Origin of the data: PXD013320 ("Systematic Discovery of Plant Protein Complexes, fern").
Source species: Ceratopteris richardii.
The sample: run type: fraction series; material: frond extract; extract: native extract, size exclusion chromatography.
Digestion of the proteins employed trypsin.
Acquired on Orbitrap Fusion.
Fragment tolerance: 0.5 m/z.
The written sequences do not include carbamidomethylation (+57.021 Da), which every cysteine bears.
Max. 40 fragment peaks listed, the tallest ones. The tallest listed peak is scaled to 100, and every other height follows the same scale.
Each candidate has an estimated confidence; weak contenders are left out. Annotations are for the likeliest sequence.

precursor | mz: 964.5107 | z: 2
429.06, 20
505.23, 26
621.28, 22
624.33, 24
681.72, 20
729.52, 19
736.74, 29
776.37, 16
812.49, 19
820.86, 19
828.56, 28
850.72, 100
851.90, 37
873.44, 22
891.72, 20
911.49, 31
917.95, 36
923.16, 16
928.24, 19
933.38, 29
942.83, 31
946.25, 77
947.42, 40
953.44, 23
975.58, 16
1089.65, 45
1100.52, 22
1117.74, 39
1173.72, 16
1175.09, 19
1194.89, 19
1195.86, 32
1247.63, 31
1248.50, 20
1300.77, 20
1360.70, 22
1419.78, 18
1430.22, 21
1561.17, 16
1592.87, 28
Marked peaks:
m/z 505.23: y4
m/z 828.56: y7
m/z 975.58: y8
m/z 1089.65: y9
m/z 1247.63: y11
m/z 624.33: y11^2+
m/z 1360.70: y12
m/z 850.72: y15^2+
m/z 953.44: b9
m/z 1100.52: b10
m/z 1248.50: y11 isotope
Interpretation: EVPELLSANFPILDTNR, probable
Modified residues: none
Molecular formula: C86H138N22O28
Precursor error: +0.9 ppm
Share of listed intensity explained: 32%
Bonds covered: 7 of 16
Protein's organism: Ceratopteris richardii
Precursor neutral mass: 1927.007 Da
Residues the ladder does not order: E1-V2, P3-L5, S7-A8, P11-L13, D14-R17